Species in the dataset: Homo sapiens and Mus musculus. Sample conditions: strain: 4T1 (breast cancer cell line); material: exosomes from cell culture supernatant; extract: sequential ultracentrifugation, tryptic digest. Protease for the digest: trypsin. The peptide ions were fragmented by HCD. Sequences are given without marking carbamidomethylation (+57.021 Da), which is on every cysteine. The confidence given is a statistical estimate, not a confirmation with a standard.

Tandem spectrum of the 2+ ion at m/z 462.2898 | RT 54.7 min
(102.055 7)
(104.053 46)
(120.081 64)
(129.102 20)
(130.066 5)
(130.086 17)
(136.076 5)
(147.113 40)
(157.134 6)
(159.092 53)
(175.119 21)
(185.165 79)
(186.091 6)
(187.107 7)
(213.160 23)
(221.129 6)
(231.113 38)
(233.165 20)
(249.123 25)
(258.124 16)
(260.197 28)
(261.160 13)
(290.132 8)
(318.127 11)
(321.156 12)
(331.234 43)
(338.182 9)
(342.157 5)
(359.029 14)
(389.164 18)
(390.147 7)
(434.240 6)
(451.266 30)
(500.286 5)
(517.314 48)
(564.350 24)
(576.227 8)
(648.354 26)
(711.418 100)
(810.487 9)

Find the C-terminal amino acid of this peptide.
The residue is arginine (R).

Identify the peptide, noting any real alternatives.
LVFIIYR
Certainty: 99%
Alternatives: -

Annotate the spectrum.
120.081 imm(F); 136.076 imm(Y); 175.119 y1; 185.165 a2; 213.160 b2; 233.165 FI-CO internal; 261.160 FI internal; 321.156 y2-NH3; 338.182 y2; 434.240 y3-NH3; 451.266 y3; 564.350 y4; 711.418 y5; 810.487 y6